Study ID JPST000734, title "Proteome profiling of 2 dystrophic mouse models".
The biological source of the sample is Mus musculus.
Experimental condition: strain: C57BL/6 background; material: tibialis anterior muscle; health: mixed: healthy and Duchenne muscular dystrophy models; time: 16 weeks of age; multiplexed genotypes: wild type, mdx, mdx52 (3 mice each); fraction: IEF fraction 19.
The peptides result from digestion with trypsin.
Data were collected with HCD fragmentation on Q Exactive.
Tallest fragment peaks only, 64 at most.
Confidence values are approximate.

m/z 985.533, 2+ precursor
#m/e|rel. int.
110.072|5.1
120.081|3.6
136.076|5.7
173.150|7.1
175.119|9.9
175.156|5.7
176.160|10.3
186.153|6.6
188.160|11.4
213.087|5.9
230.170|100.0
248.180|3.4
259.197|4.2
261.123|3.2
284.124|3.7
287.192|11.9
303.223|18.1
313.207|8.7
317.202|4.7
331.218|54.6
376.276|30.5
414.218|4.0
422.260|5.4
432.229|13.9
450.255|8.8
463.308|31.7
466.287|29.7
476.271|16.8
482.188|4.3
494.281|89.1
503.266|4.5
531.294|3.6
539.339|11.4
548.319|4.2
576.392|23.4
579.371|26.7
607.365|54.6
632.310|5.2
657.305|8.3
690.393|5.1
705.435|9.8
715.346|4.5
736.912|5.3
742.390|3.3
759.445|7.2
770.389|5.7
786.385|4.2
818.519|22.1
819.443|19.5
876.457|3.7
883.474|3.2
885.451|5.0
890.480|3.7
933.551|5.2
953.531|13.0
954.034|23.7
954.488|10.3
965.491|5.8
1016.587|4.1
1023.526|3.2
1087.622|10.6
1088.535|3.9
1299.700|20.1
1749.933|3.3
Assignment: (tmt)-TYLPDAM(ox)DLELSK(tmt), 99%
Molecular formula: C82[13C]8H146N16[15N]2O28S | Theoretical neutral mass: 1969.0484 Da | Protein match: Nebulin (Neb, A0A571BF58) | Position in protein: 1164-1176 | Observed mass: 1969.051 Da | Specificity: one end was not made by the enzyme | Order not shown by the fragments: P4-D5
Annotation:
376.28: y(1)
463.31: y(2)
576.39: y(3)
705.44: y(4)
818.52: y(5)
933.55: y(6)
331.22: b(1)
494.28: b(2)
607.37: b(3)
819.44: b(5)
890.48: b(6)
1016.59: y(7)-CH4SO
1087.62: y(8)-CH4SO
1299.70: y(10)-CH4SO
476.27: b(2)-H2O
303.22: a(1)
466.29: a(2)
579.37: a(3)
953.53: precursor-CH4SO++
213.09: internal PD
284.12: internal PDA
136.08: imm Y
230.17: whole tag
954.03: precursor-CH4SO++ M+1